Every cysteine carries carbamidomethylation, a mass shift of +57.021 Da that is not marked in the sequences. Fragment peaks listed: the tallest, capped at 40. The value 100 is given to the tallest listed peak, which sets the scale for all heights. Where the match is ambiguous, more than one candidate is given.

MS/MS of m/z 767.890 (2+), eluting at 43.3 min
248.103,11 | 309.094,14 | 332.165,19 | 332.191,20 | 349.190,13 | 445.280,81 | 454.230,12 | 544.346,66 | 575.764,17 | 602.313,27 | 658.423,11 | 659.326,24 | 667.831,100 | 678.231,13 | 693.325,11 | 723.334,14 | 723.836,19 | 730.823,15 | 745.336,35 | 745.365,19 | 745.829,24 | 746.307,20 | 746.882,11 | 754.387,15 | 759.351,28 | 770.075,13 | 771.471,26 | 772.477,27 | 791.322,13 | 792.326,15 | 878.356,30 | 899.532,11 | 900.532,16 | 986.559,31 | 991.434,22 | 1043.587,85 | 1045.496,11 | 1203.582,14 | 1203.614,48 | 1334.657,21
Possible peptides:
* SIMCGSQNIVLQGK, probability 0.99
Mods: only the fixed ones
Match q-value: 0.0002
Precursor neutral mass: 1533.765 Da
Peak assignments: 332.191 is y3, 445.280 is y4, 544.346 is y5, 771.471 is y7, 899.532 is y8, 986.559 is y9, 1043.587 is y10, 1203.614 is y11, 602.313 is y11++, 1334.657 is y12, 667.831 is y12++, 332.165 is b3, 878.356 is b8, 991.434 is b9, 1203.582 is b11, 659.326 is y12-NH3++

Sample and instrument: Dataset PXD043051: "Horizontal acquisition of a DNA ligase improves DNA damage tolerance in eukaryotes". organism=Adineta vaga. Recorded for this sample: material: whole animal soluble protein extract. Digestion of the proteins employed trypsin. Instrument | timsTOF Pro.